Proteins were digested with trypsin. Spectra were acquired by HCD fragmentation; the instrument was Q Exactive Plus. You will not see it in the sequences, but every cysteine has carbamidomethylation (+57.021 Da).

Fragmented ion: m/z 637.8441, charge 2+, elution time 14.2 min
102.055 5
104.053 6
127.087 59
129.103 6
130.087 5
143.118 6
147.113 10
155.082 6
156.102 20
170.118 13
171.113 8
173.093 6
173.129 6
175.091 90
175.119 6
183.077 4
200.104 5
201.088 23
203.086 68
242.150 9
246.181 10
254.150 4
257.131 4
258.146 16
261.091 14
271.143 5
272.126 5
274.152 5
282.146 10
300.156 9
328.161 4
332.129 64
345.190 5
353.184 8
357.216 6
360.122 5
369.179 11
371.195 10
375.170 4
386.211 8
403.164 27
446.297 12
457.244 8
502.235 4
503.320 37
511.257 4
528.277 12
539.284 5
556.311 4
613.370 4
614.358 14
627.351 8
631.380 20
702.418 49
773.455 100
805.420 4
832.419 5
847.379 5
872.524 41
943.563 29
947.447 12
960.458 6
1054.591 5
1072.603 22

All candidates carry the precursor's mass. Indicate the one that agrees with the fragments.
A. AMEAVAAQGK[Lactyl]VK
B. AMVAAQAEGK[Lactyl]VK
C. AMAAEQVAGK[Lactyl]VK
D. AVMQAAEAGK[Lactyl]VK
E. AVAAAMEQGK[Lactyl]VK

Choice A (AMEAVAAQGK[Lactyl]VK). Matched b and y ions by option: 14 for A, 6 for B, 6 for C, 5 for D and 7 for E.

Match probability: 90%
Fragment assignments:
E immonium 102.055
M immonium 104.053
y1-H2O 129.103
y1-NH3 130.087
internal-AV-CO 143.118
y1 147.113
internal-AV 171.113
internal-EA-CO 173.093
a2 175.091
internal-EA-H2O 183.077
internal-AQ 200.104
internal-EA 201.088
b2 203.086
internal-AVA 242.150
y2 246.181
internal-GK[Lactyl] 258.146
internal-ME 261.091
internal-AAQ 271.143
internal-EAV-H2O 282.146
internal-EAV 300.156
internal-AAQG 328.161
b3 332.129
internal-GK[Lactyl]V 357.216
internal-EAVA 371.195
a4 375.170
b4 403.164
y3 446.297
internal-AQGK[Lactyl] 457.244
b5 502.235
y4 503.320
y5-NH3 614.358
y5 631.380
y6 702.418
y7 773.455
y8 872.524
y9 943.563
y10-H2O 1054.591
y10 1072.603